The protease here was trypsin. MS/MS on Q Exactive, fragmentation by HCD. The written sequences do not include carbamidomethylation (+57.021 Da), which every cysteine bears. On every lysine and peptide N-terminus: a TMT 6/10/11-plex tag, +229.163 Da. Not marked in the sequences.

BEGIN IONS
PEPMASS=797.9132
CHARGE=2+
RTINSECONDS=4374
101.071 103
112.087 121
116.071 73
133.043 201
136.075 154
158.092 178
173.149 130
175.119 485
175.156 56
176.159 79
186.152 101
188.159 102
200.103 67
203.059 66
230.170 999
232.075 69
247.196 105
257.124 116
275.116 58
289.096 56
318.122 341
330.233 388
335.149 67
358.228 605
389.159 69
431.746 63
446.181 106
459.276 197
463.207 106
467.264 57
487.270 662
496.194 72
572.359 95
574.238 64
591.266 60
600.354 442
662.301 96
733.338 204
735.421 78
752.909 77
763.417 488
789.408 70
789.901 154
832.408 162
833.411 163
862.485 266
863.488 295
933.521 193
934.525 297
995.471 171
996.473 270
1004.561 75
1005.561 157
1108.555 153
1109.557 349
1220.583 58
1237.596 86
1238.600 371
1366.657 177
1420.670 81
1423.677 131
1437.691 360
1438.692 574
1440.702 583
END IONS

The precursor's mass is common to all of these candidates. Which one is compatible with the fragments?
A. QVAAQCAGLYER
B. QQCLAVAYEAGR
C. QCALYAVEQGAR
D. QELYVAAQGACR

D = QELYVAAQGACR.

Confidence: near certain, 99%
Peaks accounted for: Imm-Q at 101.071, Imm-R-NH3 at 112.087, Imm-C(cam) at 133.043, Imm-Y at 136.075, y1-NH3 at 158.092, y1 at 175.119, internal AQ at 200.103, cleaved tag at 230.170, internal AC at 232.075, internal AQG at 257.124, internal GAC at 289.096, y2-NH3 at 318.122, a1 at 330.233, y2 at 335.149, b1 at 358.228, y3-NH3 at 389.159, y4-NH3 at 446.181, a2 at 459.276, y4 at 463.207, b2 at 487.270, a3 at 572.359, y5-NH3 at 574.238, y5 at 591.266, b3 at 600.354, y6 at 662.301, y7 at 733.338, a4 at 735.421, b4 at 763.417, y8 at 832.408, y8 isotope at 833.411, b5 at 862.485, b5 isotope at 863.488, b6 at 933.521, y9 at 995.471, b7 at 1004.561, y10 at 1108.555, y11 at 1237.596